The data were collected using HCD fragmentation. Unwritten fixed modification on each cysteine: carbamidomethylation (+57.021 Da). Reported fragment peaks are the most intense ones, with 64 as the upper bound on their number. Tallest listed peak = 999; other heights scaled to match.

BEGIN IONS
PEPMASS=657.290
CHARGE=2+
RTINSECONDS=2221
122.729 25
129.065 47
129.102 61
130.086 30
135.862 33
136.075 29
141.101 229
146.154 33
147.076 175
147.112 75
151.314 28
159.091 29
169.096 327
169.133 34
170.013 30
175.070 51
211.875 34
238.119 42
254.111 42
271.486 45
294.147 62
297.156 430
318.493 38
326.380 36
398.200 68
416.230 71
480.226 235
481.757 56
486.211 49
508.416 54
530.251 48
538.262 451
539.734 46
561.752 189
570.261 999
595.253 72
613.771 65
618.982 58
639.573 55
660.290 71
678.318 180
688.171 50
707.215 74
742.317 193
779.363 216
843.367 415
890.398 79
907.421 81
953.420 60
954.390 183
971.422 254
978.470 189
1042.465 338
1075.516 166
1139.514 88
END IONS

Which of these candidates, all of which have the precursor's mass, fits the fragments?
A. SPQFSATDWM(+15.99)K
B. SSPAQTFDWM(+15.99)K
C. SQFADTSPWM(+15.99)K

Option B, SSPAQTFDWM(+15.99)K.

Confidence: 90%
Annotation:
ion	m/z
y1	147.11
y2	294.15
y3	480.23
y4	595.25
y5	742.32
y6	843.37
y7	971.42
y7^2	486.21
y8	1042.47
y9	1139.51
y9^2	570.26
y10^2	613.77
b2	175.07
y1-H2O	129.10
y1-NH3	130.09
y3-CH4SO	416.23
y5-CH4SO	678.32
y7-CH4SO	907.42
y7-H2O	953.42
y7-NH3	954.39
y8-CH4SO	978.47
y9-CH4SO	1075.52
y9-CH4SO^2	538.26
y9-NH3^2	561.75
b3-H2O	254.11
a2	147.08
int. PA-CO	141.10
int. PA	169.10
int. PAQ	297.16
int. PAQT	398.20
imm(W)	159.09